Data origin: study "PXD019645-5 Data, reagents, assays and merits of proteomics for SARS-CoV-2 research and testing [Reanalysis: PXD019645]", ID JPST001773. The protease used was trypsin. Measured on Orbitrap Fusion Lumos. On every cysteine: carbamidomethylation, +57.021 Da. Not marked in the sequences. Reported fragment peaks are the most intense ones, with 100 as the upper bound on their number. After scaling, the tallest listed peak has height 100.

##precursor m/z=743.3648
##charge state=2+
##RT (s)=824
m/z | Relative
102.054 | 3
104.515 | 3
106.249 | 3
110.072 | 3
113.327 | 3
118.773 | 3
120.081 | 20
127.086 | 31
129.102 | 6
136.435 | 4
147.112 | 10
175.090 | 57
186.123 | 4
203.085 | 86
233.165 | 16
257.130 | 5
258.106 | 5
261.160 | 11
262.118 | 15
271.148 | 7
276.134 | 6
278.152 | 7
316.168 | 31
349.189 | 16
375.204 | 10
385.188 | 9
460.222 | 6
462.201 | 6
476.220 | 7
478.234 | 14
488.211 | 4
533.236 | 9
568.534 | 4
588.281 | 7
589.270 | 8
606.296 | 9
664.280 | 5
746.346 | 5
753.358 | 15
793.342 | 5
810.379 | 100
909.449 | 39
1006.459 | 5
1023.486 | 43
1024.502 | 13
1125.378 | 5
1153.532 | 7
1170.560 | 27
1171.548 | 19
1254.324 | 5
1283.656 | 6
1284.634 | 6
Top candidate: AMLFNVGFQEAMK
Conf.: 99%
Elemental formula: C67H104N16O18S2; Calculated monoisotopic mass: 1484.7156 Da; Matched intensity: 77%; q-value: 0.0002
Peaks accounted for: 810.379 is y7; 203.085 is b2; 175.090 is a2; 1023.486 is y9; 909.449 is y8; 316.168 is b3; 1170.560 is y10; 120.081 is Imm-F; 349.189 is y3; 233.165 is int. LF-28; 753.358 is y6; 262.118 is int. FN; 478.234 is y4; 261.160 is int. LF; 375.204 is int. LFN; 147.112 is y1; 606.296 is y5; 589.270 is y5-17; 1153.532 is y10-17; 588.281 is y5-18; 278.152 is y2; 129.102 is y1-18; 276.134 is int. FQ; 460.222 is y4-18; 1006.459 is y9-17; 258.106 is int. QE; 102.054 is Imm-E